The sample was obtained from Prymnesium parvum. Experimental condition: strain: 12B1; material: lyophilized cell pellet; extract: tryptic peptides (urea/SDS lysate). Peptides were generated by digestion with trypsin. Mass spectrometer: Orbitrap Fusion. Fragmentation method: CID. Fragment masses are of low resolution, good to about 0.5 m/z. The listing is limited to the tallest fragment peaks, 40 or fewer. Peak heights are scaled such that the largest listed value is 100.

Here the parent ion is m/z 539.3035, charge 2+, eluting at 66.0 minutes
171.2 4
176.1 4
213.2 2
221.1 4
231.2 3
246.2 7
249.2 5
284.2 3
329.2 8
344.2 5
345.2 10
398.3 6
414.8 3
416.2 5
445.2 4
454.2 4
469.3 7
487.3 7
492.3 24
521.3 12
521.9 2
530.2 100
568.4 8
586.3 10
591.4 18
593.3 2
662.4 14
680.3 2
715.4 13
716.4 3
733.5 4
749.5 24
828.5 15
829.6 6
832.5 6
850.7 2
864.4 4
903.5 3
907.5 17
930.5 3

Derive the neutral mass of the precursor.
A neutral mass of 1076.592 Da follows from (m/z − 1.00728) × 2.

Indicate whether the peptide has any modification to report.
Negative.

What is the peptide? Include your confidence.
GLGTSAVFVAR, almost certain, 99%

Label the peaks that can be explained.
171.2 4 b2
176.1 4 n/a
213.2 2 n/a
221.1 4 n/a
231.2 3 n/a
246.2 7 y2
249.2 5 n/a
284.2 3 n/a
329.2 8 b4
344.2 5 n/a
345.2 10 y3
398.3 6 b5-H2O
414.8 3 n/a
416.2 5 b5
445.2 4 n/a
454.2 4 y9(2+)
469.3 7 b6-H2O
487.3 7 b6
492.3 24 y4
521.3 12 n/a
521.9 2 n/a
530.2 100 p-H2O(2+)
568.4 8 b7-H2O
586.3 10 b7
591.4 18 y5
593.3 2 n/a
662.4 14 y6
680.3 2 n/a
715.4 13 b8-H2O
716.4 3 b8-H2O iso1
733.5 4 b8
749.5 24 y7
828.5 15 n/a
829.6 6 n/a
832.5 6 n/a
850.7 2 n/a
864.4 4 n/a
903.5 3 b10
907.5 17 y9
930.5 3 n/a

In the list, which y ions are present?
y2, y3, y4, y5, y6, y7 and y9.

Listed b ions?
b2, b4, b5, b6, b7, b8 and b10.

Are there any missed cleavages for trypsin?
No.